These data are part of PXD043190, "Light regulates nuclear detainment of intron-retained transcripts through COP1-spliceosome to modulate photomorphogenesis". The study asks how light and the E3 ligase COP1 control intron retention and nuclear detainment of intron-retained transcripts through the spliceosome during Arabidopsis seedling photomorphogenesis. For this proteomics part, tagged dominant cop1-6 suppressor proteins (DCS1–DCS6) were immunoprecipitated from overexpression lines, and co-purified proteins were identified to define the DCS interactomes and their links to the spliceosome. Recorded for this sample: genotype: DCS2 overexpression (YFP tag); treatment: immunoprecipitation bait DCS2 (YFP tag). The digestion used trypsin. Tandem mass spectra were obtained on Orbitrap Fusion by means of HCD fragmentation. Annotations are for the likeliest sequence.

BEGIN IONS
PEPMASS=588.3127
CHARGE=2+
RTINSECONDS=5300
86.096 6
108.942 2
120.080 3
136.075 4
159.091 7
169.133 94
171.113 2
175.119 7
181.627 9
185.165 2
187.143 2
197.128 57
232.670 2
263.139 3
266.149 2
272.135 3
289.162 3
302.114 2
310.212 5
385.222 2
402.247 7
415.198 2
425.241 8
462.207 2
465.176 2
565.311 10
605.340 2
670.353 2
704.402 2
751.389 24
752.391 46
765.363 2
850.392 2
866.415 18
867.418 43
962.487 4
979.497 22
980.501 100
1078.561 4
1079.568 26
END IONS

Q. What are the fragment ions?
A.
- 175.119: y1 +R
- 289.162: y2 +N
- 402.247: y3 +L
- 565.311: y4 +Y
- 751.389: y5 +W
- 866.415: y6 +D
- 979.497: y7 +L
- 1078.561: y8 +V
- 197.128: b2 +PV
- 310.212: b3 +L
- 425.241: b4 +D
- 272.135: y2-NH3
- 385.222: y3-NH3
- 962.487: y7-NH3
- 169.133: a2
- 302.114: internal DW
- 415.198: internal LDW
- 465.176: internal DWY
- 86.096: L/I immonium
- 136.075: Y immonium
- 159.091: W immonium

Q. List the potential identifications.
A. PVLDWYLNR (prob. 0.99)